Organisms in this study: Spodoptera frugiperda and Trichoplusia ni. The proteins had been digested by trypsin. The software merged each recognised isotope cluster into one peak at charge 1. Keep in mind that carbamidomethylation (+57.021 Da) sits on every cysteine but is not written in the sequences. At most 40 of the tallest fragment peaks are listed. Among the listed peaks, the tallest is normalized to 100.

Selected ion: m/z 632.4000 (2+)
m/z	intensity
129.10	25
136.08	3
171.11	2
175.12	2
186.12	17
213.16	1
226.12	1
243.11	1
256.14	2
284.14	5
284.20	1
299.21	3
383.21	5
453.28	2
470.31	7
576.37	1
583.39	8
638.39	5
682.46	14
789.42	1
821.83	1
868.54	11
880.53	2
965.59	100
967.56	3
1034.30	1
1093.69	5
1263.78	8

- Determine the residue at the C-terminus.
  That is arginine (R).

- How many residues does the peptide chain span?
  11 residues long.

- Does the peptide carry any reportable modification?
  None to report.

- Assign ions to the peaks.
  175.12 is y1 +R; 470.31 is y4 +PVV; 583.39 is y5 +L; 682.46 is y6 +V; 868.54 is y7 +W; 965.59 is y8 +P; 1093.69 is y9 +K; 171.11 is b2 +IG; 299.21 is b3 +K; 453.28 is y4-NH3; 186.12 is int GK; 213.16 is int VL; 256.14 is int PW-CO; 284.14 is int PW; 383.21 is int PWV

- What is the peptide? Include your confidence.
  IGKPWVLPVVR, 99%

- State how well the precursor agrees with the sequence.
  theoretical_mz=632.4004; error=-0.7 ppm.

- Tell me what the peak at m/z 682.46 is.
  The identity of the m/z 682.46 peak is y6: the last 6 residues (VLPVVR), charge 1+.